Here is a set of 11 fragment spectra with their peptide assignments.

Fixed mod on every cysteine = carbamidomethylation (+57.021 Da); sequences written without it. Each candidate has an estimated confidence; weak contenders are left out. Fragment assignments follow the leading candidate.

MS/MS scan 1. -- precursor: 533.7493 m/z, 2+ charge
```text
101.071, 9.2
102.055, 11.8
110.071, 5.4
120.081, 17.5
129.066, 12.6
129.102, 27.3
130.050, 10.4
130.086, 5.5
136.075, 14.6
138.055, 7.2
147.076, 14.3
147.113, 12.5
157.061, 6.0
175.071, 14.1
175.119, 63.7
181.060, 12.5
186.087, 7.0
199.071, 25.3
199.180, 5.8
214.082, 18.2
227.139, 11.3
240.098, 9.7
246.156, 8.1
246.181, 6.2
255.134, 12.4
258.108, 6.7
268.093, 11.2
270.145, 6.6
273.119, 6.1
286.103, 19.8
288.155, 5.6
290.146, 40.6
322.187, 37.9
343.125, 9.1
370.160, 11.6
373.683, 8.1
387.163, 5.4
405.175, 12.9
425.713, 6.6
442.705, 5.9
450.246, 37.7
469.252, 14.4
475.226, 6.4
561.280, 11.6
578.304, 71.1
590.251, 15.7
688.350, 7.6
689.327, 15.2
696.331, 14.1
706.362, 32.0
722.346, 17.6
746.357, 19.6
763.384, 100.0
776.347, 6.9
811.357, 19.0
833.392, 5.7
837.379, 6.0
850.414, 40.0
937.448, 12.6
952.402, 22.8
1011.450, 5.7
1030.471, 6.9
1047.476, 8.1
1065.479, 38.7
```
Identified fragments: y1 = 175.119, y2 = 322.187, y3 = 450.246, y4 = 578.304, y5 = 706.362, y6 = 763.384, y7 = 850.414, y7^2+ = 425.713, y8 = 937.448, b1 = 130.050, y4-NH3 = 561.280, y6-NH3 = 746.357, y6-NH3^2+ = 373.683, y7-NH3 = 833.392, b2-H2O = 199.071, b3-H2O = 286.103, b4-H2O = 343.125, a1 = 102.055, internal SS-CO = 147.076, internal SS-H2O = 157.061, internal SS = 175.071, internal GQ = 186.087, internal SGQ = 273.119, immonium Q = 101.071, immonium F = 120.081
Interpretation: (ac)-SSSGQQQFR - 0.99

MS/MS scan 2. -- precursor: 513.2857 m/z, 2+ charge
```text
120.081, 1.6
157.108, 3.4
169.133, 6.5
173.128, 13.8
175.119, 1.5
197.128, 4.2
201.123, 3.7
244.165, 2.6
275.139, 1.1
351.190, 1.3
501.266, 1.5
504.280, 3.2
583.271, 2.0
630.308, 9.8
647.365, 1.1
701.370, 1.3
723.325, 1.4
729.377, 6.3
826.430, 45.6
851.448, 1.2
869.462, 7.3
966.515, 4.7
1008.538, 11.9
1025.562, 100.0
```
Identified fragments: y1 = 175.119, y6 = 701.370, y6^2+ = 351.190, y8 = 869.462, b6 = 647.365, b8 = 851.448, y1-H2O = 157.108, precursor-H2O^2+ = 504.280, precursor = 1025.562, immonium F = 120.081
Interpretation: RPAPPQFGR - 0.90

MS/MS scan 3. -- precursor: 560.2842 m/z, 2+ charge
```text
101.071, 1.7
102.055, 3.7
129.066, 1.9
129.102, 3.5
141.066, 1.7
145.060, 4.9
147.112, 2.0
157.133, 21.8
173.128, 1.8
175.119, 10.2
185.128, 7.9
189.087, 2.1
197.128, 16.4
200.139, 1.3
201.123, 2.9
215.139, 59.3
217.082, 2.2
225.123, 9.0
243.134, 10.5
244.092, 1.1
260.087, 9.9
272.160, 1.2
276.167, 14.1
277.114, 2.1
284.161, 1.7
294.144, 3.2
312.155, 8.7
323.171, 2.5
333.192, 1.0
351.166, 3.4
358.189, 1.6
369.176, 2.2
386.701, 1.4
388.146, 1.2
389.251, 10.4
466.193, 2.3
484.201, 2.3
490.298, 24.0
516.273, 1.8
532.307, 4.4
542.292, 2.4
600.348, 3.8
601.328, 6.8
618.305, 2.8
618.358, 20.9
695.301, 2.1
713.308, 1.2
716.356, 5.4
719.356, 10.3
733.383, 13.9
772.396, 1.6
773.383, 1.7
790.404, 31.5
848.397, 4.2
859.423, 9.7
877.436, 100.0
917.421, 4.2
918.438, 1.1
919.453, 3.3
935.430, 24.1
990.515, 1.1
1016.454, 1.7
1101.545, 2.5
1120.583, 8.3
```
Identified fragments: y1 = 175.119, y2 = 276.167, y3 = 389.251, y4 = 490.298, y5 = 618.358, y6 = 733.383, y7 = 790.404, y8 = 877.436, y9 = 990.515, b2 = 243.134, y5-H2O = 600.348, y5-NH3 = 601.328, y6-NH3 = 716.356, y6-H2O^2+ = 358.189, y7-H2O = 772.396, y7-NH3 = 773.383, y7-H2O^2+ = 386.701, y8-H2O = 859.423, b2-H2O = 225.123, b3-H2O = 312.155, b4-H2O = 369.176, b5-H2O = 484.201, b7-H2O = 713.308, a1 = 102.055, a2 = 215.139, internal SG = 145.060, internal LS-CO = 173.128, internal LS = 201.123, internal DQ = 244.092, internal SGD = 260.087, internal SGDQ = 388.146, immonium Q = 101.071
Interpretation: ELSGDQTLTR - 0.99

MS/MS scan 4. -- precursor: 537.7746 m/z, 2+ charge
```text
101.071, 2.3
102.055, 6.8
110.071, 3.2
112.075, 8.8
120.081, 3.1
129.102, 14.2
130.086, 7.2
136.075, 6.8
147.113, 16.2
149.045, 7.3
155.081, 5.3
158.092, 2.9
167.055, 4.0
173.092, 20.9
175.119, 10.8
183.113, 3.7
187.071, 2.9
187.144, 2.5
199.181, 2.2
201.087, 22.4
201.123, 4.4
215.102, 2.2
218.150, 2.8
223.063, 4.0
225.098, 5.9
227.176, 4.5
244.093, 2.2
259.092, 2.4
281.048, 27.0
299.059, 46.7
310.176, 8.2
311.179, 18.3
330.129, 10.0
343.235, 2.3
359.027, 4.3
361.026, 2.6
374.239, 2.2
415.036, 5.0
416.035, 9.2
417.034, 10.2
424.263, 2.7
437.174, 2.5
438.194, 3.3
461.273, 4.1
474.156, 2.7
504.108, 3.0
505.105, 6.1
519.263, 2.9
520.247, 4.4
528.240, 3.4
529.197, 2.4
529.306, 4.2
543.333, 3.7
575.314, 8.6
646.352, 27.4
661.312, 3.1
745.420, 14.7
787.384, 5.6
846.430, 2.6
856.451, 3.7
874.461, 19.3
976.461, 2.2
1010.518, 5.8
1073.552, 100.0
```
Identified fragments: y1 = 147.113, y4 = 374.239, y5 = 461.273, y6 = 575.314, y7 = 646.352, y8 = 745.420, y9 = 874.461, b2 = 201.087, b3 = 330.129, y1-H2O = 129.102, y1-NH3 = 130.086, y9-H2O = 856.451, a2 = 173.092, immonium E = 102.055
Interpretation: AEEVANSGGLK - 0.99

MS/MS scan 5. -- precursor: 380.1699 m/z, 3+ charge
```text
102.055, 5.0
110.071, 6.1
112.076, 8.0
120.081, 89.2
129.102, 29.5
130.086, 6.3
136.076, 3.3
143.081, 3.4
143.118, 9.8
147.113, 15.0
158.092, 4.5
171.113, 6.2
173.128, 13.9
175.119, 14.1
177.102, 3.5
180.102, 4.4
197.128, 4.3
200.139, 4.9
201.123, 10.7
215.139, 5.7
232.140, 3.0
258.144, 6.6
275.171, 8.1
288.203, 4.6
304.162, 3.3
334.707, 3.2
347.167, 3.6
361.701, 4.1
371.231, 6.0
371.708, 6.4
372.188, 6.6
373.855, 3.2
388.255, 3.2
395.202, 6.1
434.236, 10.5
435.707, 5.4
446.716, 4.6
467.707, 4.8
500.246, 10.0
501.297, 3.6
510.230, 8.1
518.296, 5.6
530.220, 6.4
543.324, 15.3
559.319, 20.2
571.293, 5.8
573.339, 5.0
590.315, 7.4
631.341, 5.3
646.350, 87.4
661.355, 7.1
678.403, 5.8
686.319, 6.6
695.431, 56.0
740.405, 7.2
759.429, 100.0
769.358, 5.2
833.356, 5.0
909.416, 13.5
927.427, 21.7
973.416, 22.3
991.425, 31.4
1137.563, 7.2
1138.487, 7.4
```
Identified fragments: y1 = 175.119, y4 = 434.236, y5 = 571.293, y6 = 686.319, y7 = 833.356, y8^2+ = 467.707, y9 = 991.425, y1-NH3 = 158.092, y7-CH4SO = 769.358, y8-CH4SO^2+ = 435.707, y9-CH4SO = 927.427, y9-H2O = 973.416, a2 = 177.102, precursor = 1138.487, immonium H = 110.071, immonium F = 120.081
Interpretation: FGTM(ox)DHSATR - 0.99

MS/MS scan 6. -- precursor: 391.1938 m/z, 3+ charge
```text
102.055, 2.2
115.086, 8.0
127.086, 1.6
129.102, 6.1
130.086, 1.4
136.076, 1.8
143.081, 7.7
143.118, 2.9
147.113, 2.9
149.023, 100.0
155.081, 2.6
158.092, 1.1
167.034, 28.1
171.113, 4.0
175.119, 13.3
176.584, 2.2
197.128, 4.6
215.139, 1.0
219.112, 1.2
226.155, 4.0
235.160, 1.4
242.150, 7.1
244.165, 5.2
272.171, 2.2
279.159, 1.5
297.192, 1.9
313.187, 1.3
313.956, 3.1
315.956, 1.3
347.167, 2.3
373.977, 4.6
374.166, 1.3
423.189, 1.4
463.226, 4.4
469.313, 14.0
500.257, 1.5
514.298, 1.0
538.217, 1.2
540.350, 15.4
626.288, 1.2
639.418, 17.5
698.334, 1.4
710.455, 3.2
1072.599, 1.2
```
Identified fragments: y1 = 175.119, y2 = 272.171, y4 = 500.257, y1-NH3 = 158.092, immonium E = 102.055
Interpretation: KVDEAENNPR - 0.90

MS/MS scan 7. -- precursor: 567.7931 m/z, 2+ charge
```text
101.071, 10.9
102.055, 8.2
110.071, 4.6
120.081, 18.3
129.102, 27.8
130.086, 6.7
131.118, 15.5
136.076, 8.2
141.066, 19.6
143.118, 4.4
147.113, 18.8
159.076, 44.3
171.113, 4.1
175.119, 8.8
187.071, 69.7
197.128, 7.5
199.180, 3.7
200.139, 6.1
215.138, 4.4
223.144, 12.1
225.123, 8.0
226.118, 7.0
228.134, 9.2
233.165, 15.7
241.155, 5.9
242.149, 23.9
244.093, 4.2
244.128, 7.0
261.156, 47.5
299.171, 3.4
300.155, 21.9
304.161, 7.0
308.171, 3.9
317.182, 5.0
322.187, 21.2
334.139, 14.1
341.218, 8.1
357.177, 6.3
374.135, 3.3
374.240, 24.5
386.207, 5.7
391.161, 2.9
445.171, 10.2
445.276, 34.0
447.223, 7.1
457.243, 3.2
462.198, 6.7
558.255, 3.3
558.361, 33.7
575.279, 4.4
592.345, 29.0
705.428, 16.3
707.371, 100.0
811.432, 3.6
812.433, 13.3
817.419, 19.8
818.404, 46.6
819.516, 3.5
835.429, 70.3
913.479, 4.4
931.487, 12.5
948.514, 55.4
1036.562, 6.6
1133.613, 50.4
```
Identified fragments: y1 = 147.113, y2 = 261.156, y3 = 374.240, y4 = 445.276, y5 = 592.345, y6 = 707.371, y7 = 835.429, y8 = 948.514, b2 = 187.071, b3 = 300.155, y1-H2O = 129.102, y1-NH3 = 130.086, y2-NH3 = 244.128, y7-H2O = 817.419, y7-NH3 = 818.404, y8-NH3 = 931.487, a2 = 159.076, internal LN-CO = 200.139, internal LN = 228.134, internal LQ = 242.149, internal QD = 244.093, internal ALN = 299.171, internal DFA = 334.139, internal LQD = 357.177, internal QDF = 391.161, internal DFAL = 447.223, internal QDFA = 462.198, immonium Q = 101.071, immonium E = 102.055, immonium F = 120.081
Interpretation: GELQDFALNK - 0.99

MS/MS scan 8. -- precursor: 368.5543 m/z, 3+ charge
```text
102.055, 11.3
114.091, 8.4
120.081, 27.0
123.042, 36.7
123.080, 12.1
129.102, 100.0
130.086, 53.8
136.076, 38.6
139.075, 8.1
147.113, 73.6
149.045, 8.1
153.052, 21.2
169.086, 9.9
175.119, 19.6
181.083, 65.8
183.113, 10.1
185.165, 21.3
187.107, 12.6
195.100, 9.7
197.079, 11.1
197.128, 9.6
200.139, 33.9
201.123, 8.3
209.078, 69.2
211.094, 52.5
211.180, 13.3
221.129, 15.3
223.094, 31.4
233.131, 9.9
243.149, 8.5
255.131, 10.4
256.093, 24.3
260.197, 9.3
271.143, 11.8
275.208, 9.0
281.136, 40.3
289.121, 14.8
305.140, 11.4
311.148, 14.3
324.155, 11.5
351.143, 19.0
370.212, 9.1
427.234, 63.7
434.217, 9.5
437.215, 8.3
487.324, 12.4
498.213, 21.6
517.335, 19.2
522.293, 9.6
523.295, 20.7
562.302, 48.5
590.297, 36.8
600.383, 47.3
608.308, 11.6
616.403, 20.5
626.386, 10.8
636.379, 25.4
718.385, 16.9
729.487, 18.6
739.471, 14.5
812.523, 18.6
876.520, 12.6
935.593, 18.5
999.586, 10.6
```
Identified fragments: y1 = 147.113, y2 = 275.208, y4 = 517.335, y5 = 616.403, y6 = 729.487, y7 = 876.520, y1-H2O = 129.102, y1-NH3 = 130.086, y7-CH4SO = 812.523, a2 = 200.139, immonium E = 102.055
Interpretation: NIM(ox)LVELKK - 0.99

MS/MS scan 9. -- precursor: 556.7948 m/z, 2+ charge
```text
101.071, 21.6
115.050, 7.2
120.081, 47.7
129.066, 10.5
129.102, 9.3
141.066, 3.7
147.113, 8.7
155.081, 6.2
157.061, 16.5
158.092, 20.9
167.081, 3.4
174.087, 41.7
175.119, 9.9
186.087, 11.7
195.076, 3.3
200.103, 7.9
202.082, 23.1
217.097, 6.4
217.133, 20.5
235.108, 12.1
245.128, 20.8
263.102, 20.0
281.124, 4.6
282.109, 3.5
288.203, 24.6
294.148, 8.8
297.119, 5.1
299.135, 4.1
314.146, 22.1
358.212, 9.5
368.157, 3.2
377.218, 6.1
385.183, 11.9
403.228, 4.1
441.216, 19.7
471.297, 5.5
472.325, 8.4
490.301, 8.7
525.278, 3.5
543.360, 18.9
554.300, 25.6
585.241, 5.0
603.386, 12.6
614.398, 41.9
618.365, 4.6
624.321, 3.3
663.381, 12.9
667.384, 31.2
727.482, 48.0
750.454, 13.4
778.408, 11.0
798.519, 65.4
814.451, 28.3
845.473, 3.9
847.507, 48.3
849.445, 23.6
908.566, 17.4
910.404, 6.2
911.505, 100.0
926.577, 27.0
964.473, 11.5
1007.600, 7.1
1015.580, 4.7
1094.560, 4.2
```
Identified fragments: y1 = 147.113, y2 = 294.148, y3 = 441.216, y4 = 554.300, y5 = 667.384, y6 = 814.451, y7 = 911.505, b2 = 202.082, b3 = 299.135, y1-H2O = 129.102, y3-CH4SO = 377.218, y4-CH4SO = 490.301, y5-CH4SO = 603.386, y6-CH4SO = 750.454, y7-CH4SO = 847.507, b3-H2O = 281.124, b3-NH3 = 282.109, a2 = 174.087, internal PFI = 358.212, internal PFIL = 471.297, internal PFILF = 618.365, immonium F = 120.081
Interpretation: NSPFILFM(ox)K - 0.99

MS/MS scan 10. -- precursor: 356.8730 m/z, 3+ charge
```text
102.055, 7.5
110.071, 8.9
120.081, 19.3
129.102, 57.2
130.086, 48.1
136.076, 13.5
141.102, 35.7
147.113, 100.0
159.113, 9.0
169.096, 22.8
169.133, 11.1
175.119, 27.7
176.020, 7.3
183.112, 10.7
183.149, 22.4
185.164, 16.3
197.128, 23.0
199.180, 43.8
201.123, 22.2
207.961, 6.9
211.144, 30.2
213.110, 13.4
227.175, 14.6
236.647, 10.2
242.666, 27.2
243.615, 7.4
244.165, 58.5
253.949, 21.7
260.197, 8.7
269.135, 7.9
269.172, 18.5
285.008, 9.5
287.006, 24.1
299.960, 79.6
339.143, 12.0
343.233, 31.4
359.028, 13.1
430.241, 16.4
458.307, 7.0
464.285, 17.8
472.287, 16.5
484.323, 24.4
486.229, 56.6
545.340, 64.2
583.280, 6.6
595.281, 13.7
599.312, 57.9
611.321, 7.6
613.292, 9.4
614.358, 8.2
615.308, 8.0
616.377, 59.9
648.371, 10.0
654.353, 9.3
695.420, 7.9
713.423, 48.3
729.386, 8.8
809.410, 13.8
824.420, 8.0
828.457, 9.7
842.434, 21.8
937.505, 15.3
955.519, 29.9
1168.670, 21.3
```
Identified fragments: y1 = 175.119, y4 = 484.323, y4^2+ = 242.666, y7 = 842.434, y8 = 955.519, b2 = 227.175, y7-H2O = 824.420, y8-H2O = 937.505, a2 = 199.180, immonium E = 102.055
Interpretation: LLDENPVLR - 0.90

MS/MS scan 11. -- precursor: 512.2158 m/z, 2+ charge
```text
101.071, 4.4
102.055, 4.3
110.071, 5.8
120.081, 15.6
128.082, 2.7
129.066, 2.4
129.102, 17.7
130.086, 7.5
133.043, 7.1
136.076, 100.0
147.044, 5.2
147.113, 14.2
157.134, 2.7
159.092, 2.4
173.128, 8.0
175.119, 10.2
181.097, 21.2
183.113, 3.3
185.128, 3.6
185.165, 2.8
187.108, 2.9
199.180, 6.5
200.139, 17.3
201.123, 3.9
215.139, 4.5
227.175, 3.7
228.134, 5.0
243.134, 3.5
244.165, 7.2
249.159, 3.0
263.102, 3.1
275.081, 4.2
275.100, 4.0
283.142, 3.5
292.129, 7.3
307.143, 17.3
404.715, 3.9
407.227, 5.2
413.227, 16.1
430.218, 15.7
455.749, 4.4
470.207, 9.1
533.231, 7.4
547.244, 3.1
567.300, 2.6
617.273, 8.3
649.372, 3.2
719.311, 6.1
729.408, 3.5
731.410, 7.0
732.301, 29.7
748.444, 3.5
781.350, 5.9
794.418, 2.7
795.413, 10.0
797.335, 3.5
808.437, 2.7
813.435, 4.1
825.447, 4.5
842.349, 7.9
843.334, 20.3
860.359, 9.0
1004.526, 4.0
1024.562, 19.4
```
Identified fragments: y1 = 147.113, y2 = 307.143, y3 = 470.207, y4 = 617.273, y5 = 732.301, y6 = 860.359, b2 = 292.129, y1-H2O = 129.102, y1-NH3 = 130.086, y6-H2O = 842.349, y6-NH3 = 843.334, b2-NH3 = 275.100, internal DF = 263.102, immonium Q = 101.071, immonium F = 120.081, immonium C(cam) = 133.043, immonium Y = 136.076
Interpretation: YQDFYCK - 0.99

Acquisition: The sample was obtained from Nicotiana benthamiana. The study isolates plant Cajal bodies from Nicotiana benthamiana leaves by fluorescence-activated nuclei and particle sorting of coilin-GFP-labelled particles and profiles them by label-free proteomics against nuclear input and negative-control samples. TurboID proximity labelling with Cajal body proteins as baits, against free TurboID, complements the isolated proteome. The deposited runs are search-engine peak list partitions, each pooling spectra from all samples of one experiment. Protease used: trypsin. Fragment m/z values are singly charged equivalents where a charge could be assigned, and as recorded otherwise.